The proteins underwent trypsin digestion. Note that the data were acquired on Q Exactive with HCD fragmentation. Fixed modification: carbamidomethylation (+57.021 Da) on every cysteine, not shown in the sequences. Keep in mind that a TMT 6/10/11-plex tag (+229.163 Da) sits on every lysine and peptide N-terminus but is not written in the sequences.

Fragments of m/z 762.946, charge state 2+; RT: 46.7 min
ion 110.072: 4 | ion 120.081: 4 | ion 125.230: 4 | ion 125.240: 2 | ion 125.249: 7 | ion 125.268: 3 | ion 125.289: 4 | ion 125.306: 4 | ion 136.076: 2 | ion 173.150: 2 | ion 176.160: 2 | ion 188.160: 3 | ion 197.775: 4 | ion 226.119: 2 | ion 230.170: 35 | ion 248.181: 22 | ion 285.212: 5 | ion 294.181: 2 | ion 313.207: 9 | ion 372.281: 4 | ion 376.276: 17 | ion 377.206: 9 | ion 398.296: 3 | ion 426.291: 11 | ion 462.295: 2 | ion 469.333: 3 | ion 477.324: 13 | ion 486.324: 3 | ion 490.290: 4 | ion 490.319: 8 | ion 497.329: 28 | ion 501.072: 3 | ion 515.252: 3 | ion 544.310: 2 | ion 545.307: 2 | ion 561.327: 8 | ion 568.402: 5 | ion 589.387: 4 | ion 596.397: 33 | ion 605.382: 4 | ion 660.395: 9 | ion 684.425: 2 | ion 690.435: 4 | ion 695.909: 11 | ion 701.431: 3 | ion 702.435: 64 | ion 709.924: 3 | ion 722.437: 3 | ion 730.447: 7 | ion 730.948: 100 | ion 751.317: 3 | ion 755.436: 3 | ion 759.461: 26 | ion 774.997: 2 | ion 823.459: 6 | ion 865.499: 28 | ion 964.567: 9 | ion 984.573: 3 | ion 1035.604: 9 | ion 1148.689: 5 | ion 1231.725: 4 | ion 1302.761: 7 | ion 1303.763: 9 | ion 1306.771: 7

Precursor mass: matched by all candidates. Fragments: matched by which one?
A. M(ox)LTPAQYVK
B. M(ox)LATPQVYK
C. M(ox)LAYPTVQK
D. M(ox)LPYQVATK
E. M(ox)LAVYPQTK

E fits best. Match counts for b and y ions: 5 for A, 7 for B, 7 for C, 6 for D and 13 for E.

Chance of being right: 99%
Peak assignments: 136.076 is Y immonium, 230.170 is intact tag, 376.276 is y1, 377.206 is b1, 426.291 is b2-64, 462.295 is a2, 477.324 is y2, 490.290 is b2, 497.329 is b3-64, 561.327 is b3, 596.397 is b4-64, 605.382 is y3, 660.395 is b4, 684.425 is y4-18, 702.435 is y4, 730.948 is precursor-64(2+), 759.461 is b5-64, 823.459 is b5, 865.499 is y5, 964.567 is y6, 984.573 is b7-64, 1035.604 is y7, 1148.689 is y8